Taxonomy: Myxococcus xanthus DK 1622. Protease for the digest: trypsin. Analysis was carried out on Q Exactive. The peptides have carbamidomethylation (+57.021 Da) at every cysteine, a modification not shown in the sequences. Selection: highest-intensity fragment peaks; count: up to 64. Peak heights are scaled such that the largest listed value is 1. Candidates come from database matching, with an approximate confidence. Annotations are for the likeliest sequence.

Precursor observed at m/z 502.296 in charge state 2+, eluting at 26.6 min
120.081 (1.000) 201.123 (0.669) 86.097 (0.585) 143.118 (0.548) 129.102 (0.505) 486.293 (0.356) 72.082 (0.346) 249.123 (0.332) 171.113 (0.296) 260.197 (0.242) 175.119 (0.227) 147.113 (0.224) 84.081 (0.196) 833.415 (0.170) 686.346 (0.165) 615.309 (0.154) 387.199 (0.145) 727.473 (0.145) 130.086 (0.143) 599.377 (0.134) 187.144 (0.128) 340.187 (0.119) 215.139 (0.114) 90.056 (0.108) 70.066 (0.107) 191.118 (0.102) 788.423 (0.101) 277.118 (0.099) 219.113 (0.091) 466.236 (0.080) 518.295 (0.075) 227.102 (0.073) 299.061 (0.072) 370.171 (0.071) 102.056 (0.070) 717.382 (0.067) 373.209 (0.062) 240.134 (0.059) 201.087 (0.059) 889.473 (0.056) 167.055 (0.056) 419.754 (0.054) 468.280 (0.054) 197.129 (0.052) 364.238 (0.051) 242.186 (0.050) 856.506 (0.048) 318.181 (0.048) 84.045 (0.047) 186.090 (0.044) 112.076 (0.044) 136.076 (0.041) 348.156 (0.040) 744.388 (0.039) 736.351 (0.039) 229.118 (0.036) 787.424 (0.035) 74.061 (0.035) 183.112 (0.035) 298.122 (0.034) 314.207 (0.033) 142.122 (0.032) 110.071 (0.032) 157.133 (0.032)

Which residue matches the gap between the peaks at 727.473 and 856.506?
The separation is 129.033, consistent with glutamate (E) at residue mass 129.043.

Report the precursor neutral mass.
Applying (m/z − 1.00728) × 2 yields 1002.577 Da.

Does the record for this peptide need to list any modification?
No reportable modification.

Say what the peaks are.
120.081 [imm F] | 86.097 [imm L/I] | 129.102 [y1-18] | 486.293 [y4] | 249.123 [a2] | 260.197 [y2] | 147.113 [y1] | 84.081 [imm K-17] | 387.199 [b3-18] | 727.473 [y6] | 130.086 [y1-17] | 599.377 [y5] | 340.187 [LPE internal] | 70.066 [imm P] | 277.118 [b2] | 518.295 [b4] | 227.102 [PE internal] | 102.056 [imm E] | 419.754 [y7-18^2+] | 468.280 [y4-18] | 364.238 [y6^2+] | 242.186 [y2-18] | 856.506 [y7] | 84.045 [imm E-18] | 744.388 [b6]

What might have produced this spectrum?
FEKLPELK
How sure: 99%

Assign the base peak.
Peak at m/z 120.081, assigned imm F: the immonium ion of phenylalanine.

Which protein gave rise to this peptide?
Cytochrome c family protein (MXAN_6082, Q1CZF6), residues 60 to 67.

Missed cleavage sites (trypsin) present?
Yes: after K3 (1 in all).

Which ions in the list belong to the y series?
y1, y2, y4, y5, y6 and y7.